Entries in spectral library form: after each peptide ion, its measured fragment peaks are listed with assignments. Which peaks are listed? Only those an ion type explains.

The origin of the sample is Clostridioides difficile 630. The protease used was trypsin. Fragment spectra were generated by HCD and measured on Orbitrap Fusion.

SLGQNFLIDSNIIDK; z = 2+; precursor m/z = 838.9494
```text
173.128 <100> "a2",
917.492 <71> "y8",
201.123 <60> "b2",
804.412 <47> "y7",
1030.586 <46> "y9",
430.192 <40> "internal IDSN",
375.220 <35> "y3",
689.384 <35> "y6",
262.140 <33> "y2",
186.087 <31> "internal GQ",
483.217 <23> "b5-NH3",
1177.658 <22> "y10",
447.199 <19> "internal GQNF",
488.308 <19> "y4",
317.110 <16> "internal DSN",
147.113 <13> "y1",
243.108 <12> "internal QN",
315.168 <11> "internal SNI"
```
Estimated confidence: almost certain